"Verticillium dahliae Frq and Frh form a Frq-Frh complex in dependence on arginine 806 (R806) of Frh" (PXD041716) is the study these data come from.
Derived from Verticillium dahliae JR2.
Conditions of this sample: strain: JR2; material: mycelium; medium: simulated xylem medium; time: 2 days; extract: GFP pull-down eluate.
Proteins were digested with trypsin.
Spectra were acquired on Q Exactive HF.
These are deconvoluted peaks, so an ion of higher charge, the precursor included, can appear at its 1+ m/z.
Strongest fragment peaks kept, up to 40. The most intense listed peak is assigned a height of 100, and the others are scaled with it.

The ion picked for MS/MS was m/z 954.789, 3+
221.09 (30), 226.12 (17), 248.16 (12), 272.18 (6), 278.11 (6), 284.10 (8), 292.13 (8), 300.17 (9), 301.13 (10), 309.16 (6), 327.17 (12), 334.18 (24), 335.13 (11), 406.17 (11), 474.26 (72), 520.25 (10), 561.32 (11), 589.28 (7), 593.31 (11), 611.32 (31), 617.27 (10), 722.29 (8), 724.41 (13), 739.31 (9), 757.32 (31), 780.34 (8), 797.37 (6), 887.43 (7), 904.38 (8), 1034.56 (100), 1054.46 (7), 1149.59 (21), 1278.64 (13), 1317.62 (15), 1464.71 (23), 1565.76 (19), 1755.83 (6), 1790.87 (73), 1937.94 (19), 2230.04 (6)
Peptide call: GYLWNYGAFPQTWEDPNVIHPETK
Probability: 99%
Calculated mass: 2861.3449 Da
Matched intensity: 90%
Bond coverage: 15 of 23
Protein match: Inorganic pyrophosphatase (BJF96_g1998, A0A2J8CCJ2)
Protein positions: 91-114
Species: Verticillium dahliae
Order not shown by the fragments: G1-Y2, N5-Y6, G7-A8, P10-Q11, P16-V18, P21-E22, T23-K24
Annotation: 221.09 -> b2; 226.12 -> int PQ; 248.16 -> y2; 272.18 -> int LW-CO; 278.11 -> int NY; 292.13 -> int YGA; 300.17 -> int LW; 301.13 -> int WN; 309.16 -> int PQT-H2O; 327.17 -> int PQT; 334.18 -> b3; 335.13 -> int NYG; 406.17 -> int NYGA; 474.26 -> y4; 520.25 -> b4; 561.32 -> int PNVIH; 593.31 -> y5-H2O; 611.32 -> y5; 617.27 -> b5-NH3; 724.41 -> y6; 757.32 -> int PQTWED; 780.34 -> b6-NH3; 797.37 -> b6; 887.43 -> y15-NH3 2+; 1034.56 -> y9; 1149.59 -> y10; 1278.64 -> y11; 1464.71 -> y12; 1565.76 -> y13; 1790.87 -> y15; 1937.94 -> y16